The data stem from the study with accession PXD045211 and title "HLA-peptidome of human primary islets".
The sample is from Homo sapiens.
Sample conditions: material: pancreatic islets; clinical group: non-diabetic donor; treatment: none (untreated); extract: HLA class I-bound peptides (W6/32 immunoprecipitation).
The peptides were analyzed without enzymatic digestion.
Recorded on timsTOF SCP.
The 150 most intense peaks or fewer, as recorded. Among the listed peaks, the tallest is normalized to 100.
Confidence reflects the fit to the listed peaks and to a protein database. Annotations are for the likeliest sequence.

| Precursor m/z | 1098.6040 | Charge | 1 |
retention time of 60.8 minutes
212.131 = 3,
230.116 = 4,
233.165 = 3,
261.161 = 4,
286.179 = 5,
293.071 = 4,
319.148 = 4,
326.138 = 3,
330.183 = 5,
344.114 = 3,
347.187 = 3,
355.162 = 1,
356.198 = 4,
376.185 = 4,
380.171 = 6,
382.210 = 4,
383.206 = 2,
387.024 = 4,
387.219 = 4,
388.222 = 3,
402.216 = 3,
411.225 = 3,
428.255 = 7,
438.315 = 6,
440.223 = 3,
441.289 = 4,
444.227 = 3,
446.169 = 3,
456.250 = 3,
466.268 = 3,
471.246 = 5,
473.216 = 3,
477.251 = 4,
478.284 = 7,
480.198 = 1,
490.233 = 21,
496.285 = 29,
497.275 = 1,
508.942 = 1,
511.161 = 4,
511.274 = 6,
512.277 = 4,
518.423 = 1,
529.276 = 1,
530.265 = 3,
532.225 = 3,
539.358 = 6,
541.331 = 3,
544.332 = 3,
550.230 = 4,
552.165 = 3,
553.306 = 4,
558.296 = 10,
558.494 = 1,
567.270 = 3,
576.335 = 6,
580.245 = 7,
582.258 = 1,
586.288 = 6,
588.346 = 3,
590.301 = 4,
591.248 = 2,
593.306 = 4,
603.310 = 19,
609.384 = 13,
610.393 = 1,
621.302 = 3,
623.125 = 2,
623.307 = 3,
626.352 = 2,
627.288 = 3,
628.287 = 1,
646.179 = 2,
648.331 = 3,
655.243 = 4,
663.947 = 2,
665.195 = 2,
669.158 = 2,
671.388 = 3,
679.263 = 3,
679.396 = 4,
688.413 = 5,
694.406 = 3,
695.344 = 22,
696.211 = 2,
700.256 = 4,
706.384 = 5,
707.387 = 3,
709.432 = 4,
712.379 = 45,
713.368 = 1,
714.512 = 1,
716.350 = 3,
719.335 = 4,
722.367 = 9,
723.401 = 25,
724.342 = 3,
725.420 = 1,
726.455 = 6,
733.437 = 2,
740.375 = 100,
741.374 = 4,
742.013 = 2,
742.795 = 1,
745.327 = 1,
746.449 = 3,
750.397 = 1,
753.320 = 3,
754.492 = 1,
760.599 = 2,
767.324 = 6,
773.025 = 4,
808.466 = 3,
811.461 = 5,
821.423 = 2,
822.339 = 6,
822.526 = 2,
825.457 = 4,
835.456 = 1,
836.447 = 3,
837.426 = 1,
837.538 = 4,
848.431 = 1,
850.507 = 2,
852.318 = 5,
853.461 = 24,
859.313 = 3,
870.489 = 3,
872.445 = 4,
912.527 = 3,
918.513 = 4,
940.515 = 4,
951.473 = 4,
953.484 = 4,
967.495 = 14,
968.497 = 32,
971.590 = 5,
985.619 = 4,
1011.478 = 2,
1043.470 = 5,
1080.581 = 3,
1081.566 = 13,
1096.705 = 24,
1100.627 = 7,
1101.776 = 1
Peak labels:
740.38,b6
712.38,a6
496.29,y4
723.40,y6
853.46,b7
490.23,b4
603.31,b5
967.50,b8
609.38,y5
1081.57,precursor-NH3
722.37,b6-H2O
478.28,y4-H2O
586.29,b5-NH3
706.38,y6-NH3
741.37,b6 iso1
825.46,a7
376.19,b3
261.16,b2
473.22,b4-NH3
836.45,b7-NH3
456.25,int(LDNL)
707.39,y6-NH3 iso1
1080.58,precursor-H2O
233.17,a2
821.42,y7-NH3
610.39,y5 iso1
835.46,b7-H2O
Sequence: FLDNLHINL [99%]
Mods: none; Chemical formula: C51H79N13O14; Calculated monoisotopic mass: 1097.5869 Da; Protein match: UDP-glucose:glycoprotein glucosyltransferase 2 (UGGT2, Q9NYU1); Location: 97-105; Observed mass: 1097.597 Da